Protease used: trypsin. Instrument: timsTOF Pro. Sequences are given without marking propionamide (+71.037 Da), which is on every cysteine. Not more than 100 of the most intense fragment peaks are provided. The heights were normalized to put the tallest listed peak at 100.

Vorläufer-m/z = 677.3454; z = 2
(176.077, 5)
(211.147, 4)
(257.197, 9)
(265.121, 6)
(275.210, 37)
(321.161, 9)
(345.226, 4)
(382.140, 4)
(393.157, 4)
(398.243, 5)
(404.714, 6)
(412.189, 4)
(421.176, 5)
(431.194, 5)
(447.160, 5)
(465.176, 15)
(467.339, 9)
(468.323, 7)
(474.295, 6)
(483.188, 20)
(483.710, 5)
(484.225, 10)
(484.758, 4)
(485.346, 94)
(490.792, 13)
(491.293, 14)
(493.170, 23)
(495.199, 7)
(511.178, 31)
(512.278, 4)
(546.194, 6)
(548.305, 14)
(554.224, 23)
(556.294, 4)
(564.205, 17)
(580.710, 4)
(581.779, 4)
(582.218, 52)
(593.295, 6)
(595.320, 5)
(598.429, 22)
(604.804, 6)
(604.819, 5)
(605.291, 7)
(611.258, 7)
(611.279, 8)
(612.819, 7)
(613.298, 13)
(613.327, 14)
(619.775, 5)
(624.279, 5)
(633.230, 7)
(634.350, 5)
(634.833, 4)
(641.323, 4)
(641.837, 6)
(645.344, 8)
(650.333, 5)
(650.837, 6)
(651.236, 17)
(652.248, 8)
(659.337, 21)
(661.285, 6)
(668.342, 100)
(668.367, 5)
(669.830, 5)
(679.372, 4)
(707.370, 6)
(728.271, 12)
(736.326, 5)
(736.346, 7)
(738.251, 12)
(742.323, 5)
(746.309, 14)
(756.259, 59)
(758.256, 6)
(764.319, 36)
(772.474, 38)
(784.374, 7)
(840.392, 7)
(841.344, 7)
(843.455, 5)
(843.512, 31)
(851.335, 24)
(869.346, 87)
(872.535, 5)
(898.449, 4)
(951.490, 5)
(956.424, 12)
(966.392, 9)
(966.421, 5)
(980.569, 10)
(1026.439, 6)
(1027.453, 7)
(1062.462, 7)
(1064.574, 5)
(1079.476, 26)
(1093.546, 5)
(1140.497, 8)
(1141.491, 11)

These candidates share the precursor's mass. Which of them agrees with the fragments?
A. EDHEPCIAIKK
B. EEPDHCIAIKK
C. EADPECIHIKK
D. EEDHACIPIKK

D = EEDHACIPIKK. How many b and y ions does each candidate match? 8 for A, 6 for B, 5 for C and 16 for D.

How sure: high
Peaks accounted for: 668.342 (prec-H2O^2+) | 485.346 (y4) | 869.346 (b7) | 756.259 (b6) | 582.218 (b5) | 772.474 (y6) | 275.210 (y2) | 843.512 (y7) | 511.178 (b4) | 1079.476 (b9) | 851.335 (b7-H2O) | 493.170 (b4-H2O) | 554.224 (a5) | 598.429 (y5) | 564.205 (b5-H2O) | 548.305 (y9^2+) | 491.293 (y8^2+ M+1) | 490.792 (y8^2+) | 738.251 (b6-H2O) | 728.271 (a6) | 980.569 (y8) | 257.197 (y2-H2O) | 966.392 (b8) | 612.819 (y10^2+) | 468.323 (y4-NH3) | 483.710 (b8^2+)